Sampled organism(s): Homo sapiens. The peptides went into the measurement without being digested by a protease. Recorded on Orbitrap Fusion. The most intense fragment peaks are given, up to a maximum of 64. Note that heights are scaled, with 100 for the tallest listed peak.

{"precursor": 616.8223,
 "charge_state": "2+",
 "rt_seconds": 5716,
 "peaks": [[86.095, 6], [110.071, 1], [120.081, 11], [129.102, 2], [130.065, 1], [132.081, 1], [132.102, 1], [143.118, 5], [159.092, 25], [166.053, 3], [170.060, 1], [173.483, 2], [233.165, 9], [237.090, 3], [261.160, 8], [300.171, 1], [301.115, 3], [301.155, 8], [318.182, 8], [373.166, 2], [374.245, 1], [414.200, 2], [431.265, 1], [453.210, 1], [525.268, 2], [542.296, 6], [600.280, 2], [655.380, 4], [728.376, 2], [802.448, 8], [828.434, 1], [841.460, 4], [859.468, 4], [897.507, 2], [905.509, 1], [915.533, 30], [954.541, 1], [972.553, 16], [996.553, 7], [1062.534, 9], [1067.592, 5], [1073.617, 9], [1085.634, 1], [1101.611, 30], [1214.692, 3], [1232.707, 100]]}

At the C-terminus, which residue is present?
Methionine, M.

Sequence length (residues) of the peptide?
11 residues long.

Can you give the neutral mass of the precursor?
From (m/z − 1.00728) × 2 we get 1231.630 Da.

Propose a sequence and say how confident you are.
GIFSDIHLLAM(+15.99)
Chance of being right: 0.99

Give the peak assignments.
imm F 120.081; y9 1062.534; b3 318.182; b9 996.553; imm L/I 86.095; b10 1067.592; a2 143.118; y2 237.090; y1 166.053; imm H 110.071; y7 828.434; b3-18 300.171

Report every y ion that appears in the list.
y1, y2, y7 and y9.

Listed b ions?
b3, b9 and b10.